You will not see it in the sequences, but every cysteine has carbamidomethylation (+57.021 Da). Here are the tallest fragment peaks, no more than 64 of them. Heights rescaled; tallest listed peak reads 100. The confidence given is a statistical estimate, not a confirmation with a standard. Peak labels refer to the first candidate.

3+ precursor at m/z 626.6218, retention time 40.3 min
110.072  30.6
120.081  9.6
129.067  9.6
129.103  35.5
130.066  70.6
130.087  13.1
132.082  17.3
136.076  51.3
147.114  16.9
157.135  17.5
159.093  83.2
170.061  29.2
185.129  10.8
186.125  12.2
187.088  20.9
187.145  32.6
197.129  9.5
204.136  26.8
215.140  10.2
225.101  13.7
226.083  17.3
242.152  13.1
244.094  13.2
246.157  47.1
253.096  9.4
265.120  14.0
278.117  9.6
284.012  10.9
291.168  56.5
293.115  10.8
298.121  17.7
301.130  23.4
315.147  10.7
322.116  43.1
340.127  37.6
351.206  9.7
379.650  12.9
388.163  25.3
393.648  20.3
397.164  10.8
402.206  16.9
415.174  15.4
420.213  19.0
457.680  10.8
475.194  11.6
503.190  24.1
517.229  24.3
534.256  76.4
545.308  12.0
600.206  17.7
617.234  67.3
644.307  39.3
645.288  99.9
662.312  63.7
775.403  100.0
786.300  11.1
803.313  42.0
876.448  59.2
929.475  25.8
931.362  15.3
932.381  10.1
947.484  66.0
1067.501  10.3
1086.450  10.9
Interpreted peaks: y1 +K at 147.11 | y2 +G at 204.14 | y3 +S at 291.17 | y4 +E at 420.21 | y5 +N at 534.26 | y6 +Q at 662.31 | y7 +L at 775.40 | y8 +T at 876.45 | y9 +A at 947.48 | b3 +SDH at 340.13 | b4 +Y at 503.19 | b5 +N at 617.23 | b6 +W at 803.31 | y1-H2O at 129.10 | y1-NH3 at 130.09 | y2-H2O at 186.13 | y4-H2O at 402.21 | y5-NH3 at 517.23 | y6-H2O at 644.31 | y6-NH3 at 645.29 | y9-H2O at 929.48 | b3-H2O at 322.12 | b5-NH3 at 600.21 | b6-NH3^2 at 393.65 | b7-NH3^2 at 457.68 | a4 at 475.19 | internal TL-CO at 187.15 | internal TL-H2O at 197.13 | internal TL at 215.14 | internal DH-CO at 225.10 | internal NE-H2O at 226.08 | internal LQ at 242.15 | internal NE at 244.09 | internal DH at 253.10 | internal YN at 278.12 | internal HY at 301.13 | internal WQ at 315.15 | internal HYN at 415.17 | imm. H at 110.07 | imm. Y at 136.08 | imm. W at 159.09
Peptide: SDHYNWQATLQNESGK - 99%
Mods: none
Chemical formula: C80H116N24O29
Theoretical neutral mass: 1876.8340 Da
Mass error: +5.1 ppm
Intensity explained: 77%
Organism: Homo sapiens
Order taken from the database: S1-H3

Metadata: The sample originates from Homo sapiens. Precursor fragmentation: HCD.